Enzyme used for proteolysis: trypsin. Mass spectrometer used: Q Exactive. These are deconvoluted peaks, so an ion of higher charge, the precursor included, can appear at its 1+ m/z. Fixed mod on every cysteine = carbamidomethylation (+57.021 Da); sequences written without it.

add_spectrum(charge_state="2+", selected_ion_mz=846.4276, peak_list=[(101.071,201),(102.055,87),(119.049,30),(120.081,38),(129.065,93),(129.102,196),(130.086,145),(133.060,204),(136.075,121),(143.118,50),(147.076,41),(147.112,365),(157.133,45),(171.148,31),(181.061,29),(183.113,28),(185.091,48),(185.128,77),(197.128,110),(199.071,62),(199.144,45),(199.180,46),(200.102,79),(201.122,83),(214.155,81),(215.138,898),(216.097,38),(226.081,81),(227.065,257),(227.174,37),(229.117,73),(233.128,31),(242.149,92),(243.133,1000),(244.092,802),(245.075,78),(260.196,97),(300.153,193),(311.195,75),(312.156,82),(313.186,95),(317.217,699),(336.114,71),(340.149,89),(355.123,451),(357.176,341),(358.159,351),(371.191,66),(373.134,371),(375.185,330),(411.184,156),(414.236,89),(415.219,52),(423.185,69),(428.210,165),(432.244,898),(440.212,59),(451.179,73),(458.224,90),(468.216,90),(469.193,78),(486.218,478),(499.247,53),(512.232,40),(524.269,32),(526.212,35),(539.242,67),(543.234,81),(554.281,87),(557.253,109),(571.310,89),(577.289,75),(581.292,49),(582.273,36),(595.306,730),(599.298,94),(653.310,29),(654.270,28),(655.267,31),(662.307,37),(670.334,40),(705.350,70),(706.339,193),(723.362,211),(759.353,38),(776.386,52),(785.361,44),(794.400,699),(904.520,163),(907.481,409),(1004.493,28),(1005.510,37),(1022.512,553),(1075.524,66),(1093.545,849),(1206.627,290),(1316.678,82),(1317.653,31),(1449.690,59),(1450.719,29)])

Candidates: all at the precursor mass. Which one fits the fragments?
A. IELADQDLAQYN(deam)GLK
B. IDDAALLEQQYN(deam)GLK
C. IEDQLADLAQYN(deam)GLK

IEDQLADLAQYN(deam)GLK (C).

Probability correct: 99%
Identified fragments: 101.071 [imm Q]; 102.055 [imm E]; 129.102 [y1-H2O]; 130.086 [y1-NH3]; 136.075 [imm Y]; 147.112 [y1]; 157.133 [int. LA-CO]; 185.128 [int. LA]; 200.102 [int. AQ]; 201.122 [int. DL-CO]; 214.155 [int. QL-CO]; 215.138 [a2]; 216.097 [int. DQ-CO]; 227.065 [int. ED-H2O]; 229.117 [int. DL]; 242.149 [int. QL]; 243.133 [b2]; 244.092 [int. DQ]; 245.075 [int. ED]; 260.196 [y2]; 300.153 [int. LAD]; 313.186 [int. QLA]; 317.217 [y3]; 340.149 [b3-H2O]; 355.123 [int. EDQ-H2O]; 357.176 [int. DQL]; 358.159 [b3]; 371.191 [int. ADLA]; 373.134 [int. EDQ]; 414.236 [y4-H2O]; 415.219 [y4-NH3]; 428.210 [int. DQLA]; 432.244 [y4]; 458.224 [a4]; 469.193 [b4-NH3]; 486.218 [b4]; 571.310 [a5]; 581.292 [b5-H2O]; 582.273 [b5-NH3]; 595.306 [y5]; 599.298 [b5]; 653.310 [b6-NH3]; 670.334 [b6]; 706.339 [y6-NH3]; 723.362 [y6]; 785.361 [b7]; 794.400 [y7]; 907.481 [y8]; 1004.493 [y9-H2O]; 1022.512 [y9]; 1093.545 [y10]; 1206.627 [y11]; 1316.678 [y12-H2O]; 1317.653 [y12-NH3]